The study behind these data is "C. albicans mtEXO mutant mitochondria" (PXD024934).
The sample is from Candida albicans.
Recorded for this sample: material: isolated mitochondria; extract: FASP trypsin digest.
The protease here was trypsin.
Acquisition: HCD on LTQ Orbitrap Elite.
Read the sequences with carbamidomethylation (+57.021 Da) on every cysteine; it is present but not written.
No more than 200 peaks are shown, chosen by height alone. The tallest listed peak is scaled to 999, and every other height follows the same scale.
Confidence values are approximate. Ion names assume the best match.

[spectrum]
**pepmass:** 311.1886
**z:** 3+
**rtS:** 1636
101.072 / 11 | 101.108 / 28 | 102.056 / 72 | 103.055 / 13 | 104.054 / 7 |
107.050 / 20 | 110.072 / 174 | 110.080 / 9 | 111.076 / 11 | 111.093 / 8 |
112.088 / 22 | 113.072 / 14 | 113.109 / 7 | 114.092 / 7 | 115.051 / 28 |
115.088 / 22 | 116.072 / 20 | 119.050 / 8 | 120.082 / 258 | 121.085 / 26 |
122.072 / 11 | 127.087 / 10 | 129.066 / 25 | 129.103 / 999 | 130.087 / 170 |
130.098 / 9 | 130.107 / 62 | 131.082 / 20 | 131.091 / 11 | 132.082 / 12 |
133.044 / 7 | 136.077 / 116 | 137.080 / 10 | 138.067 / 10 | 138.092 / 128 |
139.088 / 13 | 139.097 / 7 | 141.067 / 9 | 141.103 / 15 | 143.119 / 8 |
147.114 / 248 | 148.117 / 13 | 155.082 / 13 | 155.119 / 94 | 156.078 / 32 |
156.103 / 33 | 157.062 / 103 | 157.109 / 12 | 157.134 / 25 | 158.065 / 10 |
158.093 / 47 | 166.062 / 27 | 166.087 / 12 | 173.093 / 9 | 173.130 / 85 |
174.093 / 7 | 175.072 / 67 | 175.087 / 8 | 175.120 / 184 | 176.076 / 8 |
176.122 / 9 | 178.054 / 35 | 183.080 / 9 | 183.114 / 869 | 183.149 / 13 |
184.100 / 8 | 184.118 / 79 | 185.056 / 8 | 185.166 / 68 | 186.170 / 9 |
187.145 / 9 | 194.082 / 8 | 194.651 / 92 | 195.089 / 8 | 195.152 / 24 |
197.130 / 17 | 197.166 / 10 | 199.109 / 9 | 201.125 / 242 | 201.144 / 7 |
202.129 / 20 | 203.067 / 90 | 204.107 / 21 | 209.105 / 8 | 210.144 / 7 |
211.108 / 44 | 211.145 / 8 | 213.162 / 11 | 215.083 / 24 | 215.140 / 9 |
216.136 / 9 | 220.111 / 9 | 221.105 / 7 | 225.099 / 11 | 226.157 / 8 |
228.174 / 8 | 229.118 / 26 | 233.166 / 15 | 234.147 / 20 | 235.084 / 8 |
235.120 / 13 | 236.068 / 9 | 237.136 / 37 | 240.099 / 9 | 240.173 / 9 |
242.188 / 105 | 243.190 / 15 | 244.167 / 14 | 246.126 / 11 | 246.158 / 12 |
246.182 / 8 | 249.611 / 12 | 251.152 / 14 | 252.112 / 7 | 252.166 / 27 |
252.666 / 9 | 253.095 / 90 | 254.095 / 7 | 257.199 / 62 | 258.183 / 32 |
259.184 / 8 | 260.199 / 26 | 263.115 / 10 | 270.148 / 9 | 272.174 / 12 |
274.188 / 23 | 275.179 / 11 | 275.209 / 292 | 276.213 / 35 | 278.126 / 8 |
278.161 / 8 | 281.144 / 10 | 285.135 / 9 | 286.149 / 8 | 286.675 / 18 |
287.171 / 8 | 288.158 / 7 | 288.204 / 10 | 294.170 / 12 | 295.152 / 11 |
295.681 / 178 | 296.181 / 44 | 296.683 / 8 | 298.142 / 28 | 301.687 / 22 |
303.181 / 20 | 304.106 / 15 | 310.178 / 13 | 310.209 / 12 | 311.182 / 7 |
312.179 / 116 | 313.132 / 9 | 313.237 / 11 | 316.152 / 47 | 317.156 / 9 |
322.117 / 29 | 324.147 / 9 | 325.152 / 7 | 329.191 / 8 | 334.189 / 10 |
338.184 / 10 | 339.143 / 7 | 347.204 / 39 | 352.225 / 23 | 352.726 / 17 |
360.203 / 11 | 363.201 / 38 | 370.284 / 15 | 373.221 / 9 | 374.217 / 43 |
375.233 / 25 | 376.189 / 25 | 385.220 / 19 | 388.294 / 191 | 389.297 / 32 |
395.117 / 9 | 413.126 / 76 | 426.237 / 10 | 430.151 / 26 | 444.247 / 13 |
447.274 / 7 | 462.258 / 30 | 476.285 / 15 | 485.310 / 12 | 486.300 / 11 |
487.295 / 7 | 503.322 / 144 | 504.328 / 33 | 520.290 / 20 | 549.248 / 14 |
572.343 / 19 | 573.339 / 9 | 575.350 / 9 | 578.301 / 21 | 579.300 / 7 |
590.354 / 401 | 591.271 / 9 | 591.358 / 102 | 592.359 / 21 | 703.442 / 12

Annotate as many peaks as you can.
* 147.114 = y1 +K
* 275.209 = y2 +K
* 388.294 = y3 +I
* 194.651 = y3++
* 503.322 = y4 +D
* 252.166 = y4++
* 590.354 = y5 +S
* 295.681 = y5++
* 703.442 = y6 +I
* 352.225 = y6++
* 229.118 = b2 +EV
* 129.103 = y1-H2O
* 130.087 = y1-NH3
* 257.199 = y2-H2O
* 258.183 = y2-NH3
* 370.284 = y3-H2O
* 485.310 = y4-H2O
* 486.300 = y4-NH3
* 572.343 = y5-H2O
* 286.675 = y5-H2O++
* 287.171 = y5-NH3++
* 211.108 = b2-H2O
* 102.056 = a1
* 201.125 = a2
* 298.142 = int ISD-H2O
* 316.152 = int ISD
* 444.247 = int SDIK
* 101.108 = immonium K
* 130.107 = y1-H2O isotope
* 148.117 = y1 isotope
* 195.152 = y3++ isotope
* 202.129 = a2 isotope
* 252.666 = y4++ isotope
* 259.184 = y2-NH3 isotope
* 276.213 = y2 isotope
* 296.181 = y5++ isotope
* 296.683 = y5++ 2nd isotope
* 317.156 = int ISD isotope
* 352.726 = y6++ isotope
* 389.297 = y3 isotope
* 504.328 = y4 isotope
* 591.358 = y5 isotope
* 592.359 = y5 2nd isotope

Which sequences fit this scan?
{"EVISDIKK": 0.99}